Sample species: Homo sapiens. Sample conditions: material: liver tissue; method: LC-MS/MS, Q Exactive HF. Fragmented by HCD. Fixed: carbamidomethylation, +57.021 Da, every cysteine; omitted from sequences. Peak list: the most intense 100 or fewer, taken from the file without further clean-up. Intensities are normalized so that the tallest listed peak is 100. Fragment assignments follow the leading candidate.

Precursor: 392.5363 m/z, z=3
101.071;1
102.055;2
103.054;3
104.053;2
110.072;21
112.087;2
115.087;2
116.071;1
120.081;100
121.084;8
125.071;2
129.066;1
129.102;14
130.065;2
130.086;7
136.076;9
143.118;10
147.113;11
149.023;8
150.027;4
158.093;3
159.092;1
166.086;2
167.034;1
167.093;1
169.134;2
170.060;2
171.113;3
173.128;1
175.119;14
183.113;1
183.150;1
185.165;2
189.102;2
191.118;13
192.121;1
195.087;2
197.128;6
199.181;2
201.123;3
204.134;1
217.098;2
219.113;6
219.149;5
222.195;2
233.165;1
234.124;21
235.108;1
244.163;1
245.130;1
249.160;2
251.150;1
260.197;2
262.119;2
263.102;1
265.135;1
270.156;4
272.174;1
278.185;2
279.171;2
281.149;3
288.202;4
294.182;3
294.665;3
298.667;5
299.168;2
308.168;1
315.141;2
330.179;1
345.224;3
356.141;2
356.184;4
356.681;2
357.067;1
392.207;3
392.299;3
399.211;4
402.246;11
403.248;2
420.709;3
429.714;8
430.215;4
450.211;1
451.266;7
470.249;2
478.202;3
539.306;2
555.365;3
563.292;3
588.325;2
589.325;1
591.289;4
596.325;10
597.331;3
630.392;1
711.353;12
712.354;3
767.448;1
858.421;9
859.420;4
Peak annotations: 175.119: y1 | 288.202: y2 | 345.224: y3 | 402.246: y4 | 539.306: y5 | 270.156: y5^2+ | 596.325: y6 | 298.667: y6^2+ | 711.353: y7 | 356.184: y7^2+ | 858.421: y8 | 429.714: y8^2+ | 219.113: b2 | 158.093: y1-NH3 | 420.709: y8-H2O^2+ | 191.118: a2 | 143.118: int. AV-CO | 167.093: int. GH-CO | 171.113: int. AV | 195.087: int. GH | 235.108: int. FD-CO | 263.102: int. FD | 110.072: imm(H) | 112.087: imm(R-NH3) | 120.081: imm(F) | 121.084: imm(F) iso1 | 192.121: a2 iso1 | 299.168: y6^2+ iso1 | 403.248: y4 iso1 | 430.215: y8^2+ iso1 | 597.331: y6 iso1 | 712.354: y7 iso1 | 859.420: y8 iso1
Proposed sequence: FAVFDGHGGIR
ID confidence: 99%
Modified residues: none
Elemental formula: C54H78N16O14
Calculated monoisotopic mass: 1174.5883 Da
Precursor error: -1.1 ppm
Explained intensity: 59%
Backbone bonds with an ion: 9 of 10
Measured neutral mass: 1174.587 Da
Order taken from the database: F1-A2